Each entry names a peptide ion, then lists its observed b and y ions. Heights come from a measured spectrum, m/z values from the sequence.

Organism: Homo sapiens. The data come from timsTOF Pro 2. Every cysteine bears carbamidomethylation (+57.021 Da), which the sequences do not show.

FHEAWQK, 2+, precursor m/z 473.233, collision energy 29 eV
<peaks>
285.135; 80 (b2)
414.177; 66 (b3)
461.251; 35 (y3)
485.214; 80 (b4)
532.288; 89 (y4)
661.330; 53 (y5)
671.294; 100 (b5)
798.389; 61 (y6)
799.352; 87 (b6)
</peaks>

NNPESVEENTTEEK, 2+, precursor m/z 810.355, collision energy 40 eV
<peaks>
506.246; 63 (y4)
542.221; 39 (b5)
607.293; 41 (y5)
721.336; 100 (y6)
850.379; 31 (y7)
979.421; 45 (y8)
1294.564; 15 (y11)
1391.617; 13 (y12)
</peaks>

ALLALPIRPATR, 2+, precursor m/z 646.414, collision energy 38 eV
<peaks>
298.213; 49 (b3)
369.250; 91 (b4)
444.257; 34 (y4)
482.334; 29 (b5)
579.386; 52 (b6)
810.494; 30 (y7)
848.572; 70 (b8)
923.578; 27 (y8)
994.616; 64 (y9)
1016.661; 24 (b10)
1107.700; 100 (y10)
1117.709; 6 (b11)
</peaks>

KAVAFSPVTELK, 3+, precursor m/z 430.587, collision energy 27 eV
<peaks>
343.708; 79 (y6²⁺)
370.245; 71 (b4)
389.239; 51 (y3)
451.261; 100 (b9²⁺)
490.287; 67 (y4)
496.277; 57 (y9²⁺)
517.313; 32 (b5)
589.356; 40 (y5)
604.345; 66 (b6)
686.408; 19 (y6)
701.398; 55 (b7)
773.440; 66 (y7)
901.514; 40 (b9)
1090.614; 57 (y10)
</peaks>

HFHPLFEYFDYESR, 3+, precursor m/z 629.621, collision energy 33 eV
<peaks>
390.203; 51 (b6²⁺)
391.194; 50 (y3)
422.194; 66 (b3)
454.724; 60 (b7²⁺)
490.211; 100 (y7²⁺)
519.246; 61 (b4)
536.256; 65 (b8²⁺)
554.257; 83 (y4)
609.790; 71 (b9²⁺)
628.267; 66 (y9²⁺)
632.330; 60 (b5)
669.284; 45 (y5)
779.399; 38 (b6)
816.352; 58 (y6)
908.441; 37 (b7)
979.416; 74 (y7)
1071.505; 32 (b8)
1108.458; 29 (y8)
1255.527; 27 (y9)
1368.611; 50 (y10)
</peaks>

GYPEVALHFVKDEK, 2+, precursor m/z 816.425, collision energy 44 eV
<peaks>
276.155; 79 (y2)
391.182; 73 (y3)
447.187; 51 (b4)
519.277; 77 (y4)
546.256; 100 (b5)
617.293; 10 (b6)
618.346; 32 (y5)
730.377; 63 (b7)
765.414; 36 (y6)
867.436; 73 (b8)
902.473; 31 (y7)
1014.504; 76 (b9)
1015.557; 21 (y8)
1086.594; 68 (y9)
1113.573; 9 (b10)
1185.663; 22 (y10)
1241.668; 68 (b11)
1314.705; 19 (y11)
1356.695; 9 (b12)
1411.758; 35 (y12)
1485.737; 28 (b13)
</peaks>

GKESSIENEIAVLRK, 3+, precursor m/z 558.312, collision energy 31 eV
<peaks>
315.166; 38 (b3)
402.198; 47 (b4)
416.298; 63 (y3)
423.204; 53 (b8²⁺)
487.725; 58 (b9²⁺)
489.230; 41 (b5)
515.366; 100 (y4)
536.311; 36 (y9²⁺)
586.404; 88 (y5)
602.314; 56 (b6)
636.370; 50 (y11²⁺)
679.886; 45 (y12²⁺)
699.488; 61 (y6)
731.357; 56 (b7)
744.407; 54 (y13²⁺)
828.530; 37 (y7)
845.400; 34 (b8)
942.573; 74 (y8)
974.443; 49 (b9)
1071.616; 21 (y9)
1087.527; 14 (b10)
</peaks>

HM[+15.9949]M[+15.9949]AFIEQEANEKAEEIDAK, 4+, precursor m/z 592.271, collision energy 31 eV
<peaks>
218.150; 34 (y2)
325.625; 56 (b5²⁺)
333.177; 64 (y3)
432.137; 22 (b3)
446.261; 35 (y4)
452.243; 48 (y8²⁺)
503.174; 100 (b4)
575.304; 64 (y5)
609.304; 33 (y11²⁺)
650.242; 42 (b5)
673.825; 43 (y12²⁺)
704.346; 73 (y6)
737.855; 52 (y13²⁺)
763.327; 43 (b6)
775.383; 94 (y7)
802.376; 79 (y14²⁺)
858.918; 30 (y15²⁺)
892.369; 31 (b7)
903.478; 72 (y8)
1020.428; 31 (b8)
1032.521; 43 (y9)
1146.564; 5 (y10)
1217.601; 15 (y11)
1346.643; 11 (y12)
</peaks>